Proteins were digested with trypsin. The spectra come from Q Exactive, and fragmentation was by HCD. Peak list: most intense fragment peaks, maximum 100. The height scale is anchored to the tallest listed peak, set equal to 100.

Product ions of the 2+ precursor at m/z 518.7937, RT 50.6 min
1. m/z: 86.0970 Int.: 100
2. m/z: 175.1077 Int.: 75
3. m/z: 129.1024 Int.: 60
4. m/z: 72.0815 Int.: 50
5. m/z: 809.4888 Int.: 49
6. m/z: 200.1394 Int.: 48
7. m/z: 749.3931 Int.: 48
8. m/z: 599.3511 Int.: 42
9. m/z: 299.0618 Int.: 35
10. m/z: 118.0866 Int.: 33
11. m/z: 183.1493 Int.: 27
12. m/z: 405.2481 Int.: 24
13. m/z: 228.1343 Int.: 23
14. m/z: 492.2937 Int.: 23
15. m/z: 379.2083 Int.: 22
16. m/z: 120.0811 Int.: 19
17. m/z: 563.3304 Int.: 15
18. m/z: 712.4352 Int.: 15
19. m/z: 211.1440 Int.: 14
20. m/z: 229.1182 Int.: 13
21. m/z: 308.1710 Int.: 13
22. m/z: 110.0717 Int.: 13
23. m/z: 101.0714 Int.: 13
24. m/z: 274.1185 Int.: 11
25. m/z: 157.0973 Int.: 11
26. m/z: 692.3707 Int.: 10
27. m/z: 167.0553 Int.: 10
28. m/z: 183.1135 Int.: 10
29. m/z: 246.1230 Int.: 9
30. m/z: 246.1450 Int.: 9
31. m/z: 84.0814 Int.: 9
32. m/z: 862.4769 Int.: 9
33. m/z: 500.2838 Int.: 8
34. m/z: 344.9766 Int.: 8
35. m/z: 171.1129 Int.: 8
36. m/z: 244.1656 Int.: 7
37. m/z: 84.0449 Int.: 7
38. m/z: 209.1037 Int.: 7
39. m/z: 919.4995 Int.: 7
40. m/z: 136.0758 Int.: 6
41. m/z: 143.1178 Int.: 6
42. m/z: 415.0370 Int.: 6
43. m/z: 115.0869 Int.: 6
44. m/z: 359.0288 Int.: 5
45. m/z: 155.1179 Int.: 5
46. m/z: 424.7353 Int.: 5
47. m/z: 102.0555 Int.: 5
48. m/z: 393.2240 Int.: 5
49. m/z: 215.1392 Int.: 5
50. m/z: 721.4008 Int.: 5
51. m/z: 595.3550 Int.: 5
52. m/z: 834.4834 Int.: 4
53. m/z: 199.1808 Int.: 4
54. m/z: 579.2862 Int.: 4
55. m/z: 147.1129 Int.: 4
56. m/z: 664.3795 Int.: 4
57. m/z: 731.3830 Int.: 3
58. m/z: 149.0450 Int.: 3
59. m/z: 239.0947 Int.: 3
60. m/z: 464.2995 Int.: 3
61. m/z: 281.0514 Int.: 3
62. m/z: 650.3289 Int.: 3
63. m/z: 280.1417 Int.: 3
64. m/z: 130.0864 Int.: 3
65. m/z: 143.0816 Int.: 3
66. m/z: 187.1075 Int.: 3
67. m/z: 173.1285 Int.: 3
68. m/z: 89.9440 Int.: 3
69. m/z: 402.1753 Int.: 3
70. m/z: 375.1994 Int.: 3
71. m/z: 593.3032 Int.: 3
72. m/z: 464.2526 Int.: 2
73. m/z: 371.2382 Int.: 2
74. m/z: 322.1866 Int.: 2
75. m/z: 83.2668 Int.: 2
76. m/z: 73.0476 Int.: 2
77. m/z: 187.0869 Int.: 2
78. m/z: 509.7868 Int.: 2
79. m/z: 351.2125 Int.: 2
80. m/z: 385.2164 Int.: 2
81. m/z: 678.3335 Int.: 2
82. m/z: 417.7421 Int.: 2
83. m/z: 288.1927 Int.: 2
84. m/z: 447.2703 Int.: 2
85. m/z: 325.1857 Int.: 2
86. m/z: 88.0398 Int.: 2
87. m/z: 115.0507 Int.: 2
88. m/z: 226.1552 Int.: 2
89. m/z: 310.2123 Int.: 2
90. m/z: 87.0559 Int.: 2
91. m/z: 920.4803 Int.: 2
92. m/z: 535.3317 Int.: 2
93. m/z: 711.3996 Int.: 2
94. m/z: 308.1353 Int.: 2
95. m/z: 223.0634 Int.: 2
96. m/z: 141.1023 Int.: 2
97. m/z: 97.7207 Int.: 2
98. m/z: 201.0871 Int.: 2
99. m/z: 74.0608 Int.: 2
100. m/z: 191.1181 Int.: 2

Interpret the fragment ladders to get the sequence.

For the precursor at m/z 518.7937 in charge state 2+, the neutral mass is 1035.573 Da.

y ions read from the C-terminal end; the starting point is water plus a proton (19.018):
y1 118.0866: +99.0688 = V
y2 175.1077: +57.0211 = G
y3 288.1927: +113.0850 = L/I
Subtract the last y ion from the whole peptide (MH+): 748.39 = a gap that this step does not resolve

Take a proton (1.007) as the start and read the b series from the N-terminus:
b2 171.1129: +170.1056 = a gap (could be A + V, or G + L/I, in either order)
b3 308.1710: +137.0581 = H
b4 379.2083: +71.0373 = A
b5 492.2937: +113.0854 = L/I
b6 563.3304: +71.0367 = A
b7 692.3707: +129.0403 = E
b8 749.3931: +57.0224 = G
b9 862.4769: +113.0838 = L/I
b10 919.4995: +57.0226 = G
Last b -> MH+ - H2O (whole peptide): 99.07 = V

These singly charged ions give only part of the sequence: <gap 170.1056>HALAEGLGV. Leu and Ile weigh the same, so both are written L.

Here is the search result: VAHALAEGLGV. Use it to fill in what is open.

VA weighs 170.106, for the gap of 170.1056.
The whole peptide comes to 1035.571 Da, against 1035.573 measured.

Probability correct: 99%
Labelled peaks:
- 118.0866: y1+
- 175.1077: y2+
- 288.1927: y3+
- 171.1129: b2+
- 308.1710: b3+
- 379.2083: b4+
- 492.2937: b5+
- 563.3304: b6+
- 692.3707: b7+
- 749.3931: b8+
- 375.1994: b8++
- 862.4769: b9+
- 919.4995: b10+
- 157.0973: y2-H2O+
- 711.3996: y8-H2O+
- 424.7353: y9-H2O++
- 731.3830: b8-H2O+
- 143.1178: a2+
- 351.2125: a4+
- 464.2995: a5+
- 535.3317: a6+
- 664.3795: a7+
- 721.4008: a8+
- 834.4834: a9+
- 509.7868: precursor-H2O++
- 201.0871: AE internal
- 209.1037: AH internal
- 228.1343: GLG internal
- 280.1417: AHA internal
- 322.1866: HAL internal
- 393.2240: AHAL internal
- 72.0815: immonium V
- 84.0449: immonium E-H2O
- 86.0970: immonium L/I
- 102.0555: immonium E
- 110.0717: immonium H